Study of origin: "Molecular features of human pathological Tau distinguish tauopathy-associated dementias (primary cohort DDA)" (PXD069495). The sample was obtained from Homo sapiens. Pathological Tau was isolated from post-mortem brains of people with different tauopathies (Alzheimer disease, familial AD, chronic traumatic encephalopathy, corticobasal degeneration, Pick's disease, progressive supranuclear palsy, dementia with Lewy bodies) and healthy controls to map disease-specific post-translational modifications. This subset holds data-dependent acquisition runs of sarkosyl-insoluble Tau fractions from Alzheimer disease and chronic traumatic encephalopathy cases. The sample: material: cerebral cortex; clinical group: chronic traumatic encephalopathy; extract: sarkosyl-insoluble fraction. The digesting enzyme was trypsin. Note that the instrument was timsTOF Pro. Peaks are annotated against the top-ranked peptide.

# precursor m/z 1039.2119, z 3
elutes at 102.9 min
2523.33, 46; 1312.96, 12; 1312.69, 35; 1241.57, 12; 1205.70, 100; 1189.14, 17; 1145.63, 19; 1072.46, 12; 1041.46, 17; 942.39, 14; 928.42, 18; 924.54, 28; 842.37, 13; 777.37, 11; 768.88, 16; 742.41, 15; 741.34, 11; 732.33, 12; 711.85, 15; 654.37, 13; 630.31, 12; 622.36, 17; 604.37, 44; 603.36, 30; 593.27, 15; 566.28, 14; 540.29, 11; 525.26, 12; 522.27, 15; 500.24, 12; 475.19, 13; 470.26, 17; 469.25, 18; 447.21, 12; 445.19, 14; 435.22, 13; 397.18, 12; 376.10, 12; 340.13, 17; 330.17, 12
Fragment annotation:
469.25  y4
540.29  y5
924.54  y9
1205.70  y12
603.36  y12(2+)
2523.33  y24
1312.69  y25(2+)
593.27  b5
942.39  b8
1041.46  b9
330.17  internal SLE
445.19  internal SLED
Shortlist:
1. FGLC(pam)TFSDVAQLSLEDLPALGITLAGHQK [0.90]
Formula: C140H223N35O43S | Calculated monoisotopic mass: 3114.6060 Da | From protein: Ephrin type-B receptor 6 (EPHB6, O15197) | Location: 972-1000 | Observed mass: 3114.614 Da | Order taken from the database: F1-C4, F6-D8, A10-L17, P18-L20, G21-L24, G26-K29